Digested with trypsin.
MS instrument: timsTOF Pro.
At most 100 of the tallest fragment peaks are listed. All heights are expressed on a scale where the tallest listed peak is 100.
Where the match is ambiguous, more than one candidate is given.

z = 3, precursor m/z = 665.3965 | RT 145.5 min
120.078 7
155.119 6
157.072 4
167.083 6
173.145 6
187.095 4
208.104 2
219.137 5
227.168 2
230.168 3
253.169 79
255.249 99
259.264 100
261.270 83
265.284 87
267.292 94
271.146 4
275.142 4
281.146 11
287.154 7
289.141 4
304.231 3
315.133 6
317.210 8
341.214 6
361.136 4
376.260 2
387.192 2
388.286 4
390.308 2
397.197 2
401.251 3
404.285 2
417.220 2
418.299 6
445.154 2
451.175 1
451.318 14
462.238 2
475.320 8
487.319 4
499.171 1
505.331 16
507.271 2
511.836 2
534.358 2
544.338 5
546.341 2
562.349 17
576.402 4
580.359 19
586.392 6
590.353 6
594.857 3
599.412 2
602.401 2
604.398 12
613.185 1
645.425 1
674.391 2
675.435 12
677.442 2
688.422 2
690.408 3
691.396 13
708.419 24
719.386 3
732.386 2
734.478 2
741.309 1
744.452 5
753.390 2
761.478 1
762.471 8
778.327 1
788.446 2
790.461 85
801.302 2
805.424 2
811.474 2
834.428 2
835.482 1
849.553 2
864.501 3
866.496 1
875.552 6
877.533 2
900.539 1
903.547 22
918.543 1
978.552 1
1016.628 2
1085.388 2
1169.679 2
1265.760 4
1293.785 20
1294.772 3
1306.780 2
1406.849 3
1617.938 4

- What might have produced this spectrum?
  {"(tmtpro)-ISVADIINGVQEK(tmtpro)": "near certain"}

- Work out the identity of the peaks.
  - y(1), 451.318
- y(2), 580.359
- y(3), 708.419
- y(5), 864.501
- y(6), 978.552
- b(1), 418.299
- b(2), 505.331
- b(3), 604.398
- b(4), 675.435
- b(5), 790.461
- b(6), 903.547
- b(7), 1016.628
- y(2)-H2O, 562.349
- y(3)-H2O, 690.408
- y(3)-NH3, 691.396
- b(2)-H2O, 487.319
- b(3)-H2O, 586.392
- b(9)-H2O, 1169.679
- a(3), 576.402
- a(5), 762.471
- a(6), 875.552

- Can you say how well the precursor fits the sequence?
  The m/z calculates to 665.3974, so the error is -1.4 ppm.

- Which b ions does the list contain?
  b1, b2, b3, b4, b5, b6 and b7.

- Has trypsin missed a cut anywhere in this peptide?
  Zero missed sites.

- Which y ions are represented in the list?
  y1, y2, y3, y5 and y6.